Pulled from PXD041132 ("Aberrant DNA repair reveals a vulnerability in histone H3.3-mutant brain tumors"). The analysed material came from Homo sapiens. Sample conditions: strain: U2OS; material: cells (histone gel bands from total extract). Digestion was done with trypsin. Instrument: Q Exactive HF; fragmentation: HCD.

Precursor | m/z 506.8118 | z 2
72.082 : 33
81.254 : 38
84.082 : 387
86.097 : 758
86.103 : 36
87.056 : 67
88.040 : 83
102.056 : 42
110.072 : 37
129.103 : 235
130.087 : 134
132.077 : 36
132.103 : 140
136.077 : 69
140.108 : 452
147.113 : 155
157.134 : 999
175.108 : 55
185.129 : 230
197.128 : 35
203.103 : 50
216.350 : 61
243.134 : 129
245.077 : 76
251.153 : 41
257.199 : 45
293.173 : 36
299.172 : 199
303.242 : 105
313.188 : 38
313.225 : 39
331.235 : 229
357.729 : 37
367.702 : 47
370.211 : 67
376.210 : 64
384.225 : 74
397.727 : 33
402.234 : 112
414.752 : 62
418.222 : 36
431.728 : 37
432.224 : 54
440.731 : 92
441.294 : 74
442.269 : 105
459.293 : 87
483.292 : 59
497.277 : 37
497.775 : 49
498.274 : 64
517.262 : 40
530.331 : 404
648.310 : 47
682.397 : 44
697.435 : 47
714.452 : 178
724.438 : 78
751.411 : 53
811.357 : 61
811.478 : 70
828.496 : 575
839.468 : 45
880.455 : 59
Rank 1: AINK[Propionyl]AQK[Propionyl]K (prob. 90%)
Mods: propionylation on K4 and propionylation on K7; Chemical formula: C45H81N13O13; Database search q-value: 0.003; From protein: Histone H2B type 1-M (H2BC14, Q99879); Residues: 18-25; Observed mass: 1011.609 Da; Order not fixed by the main ion series: A1-I2
Marked peaks:
147.11 → y1
331.24 → y2
459.29 → y3
530.33 → y4
714.45 → y5
357.73 → y5^2+
828.50 → y6
414.75 → y6^2+
185.13 → b2
299.17 → b3
483.29 → b4
682.40 → b6
129.10 → y1-H2O
130.09 → y1-NH3
313.23 → y2-H2O
442.27 → y3-NH3
157.13 → a2
313.19 → QK[Propionyl] internal
370.21 → NK[Propionyl]A internal
384.23 → K[Propionyl]AQ internal
84.08 → imm K-NH3
86.10 → imm L/I
87.06 → imm N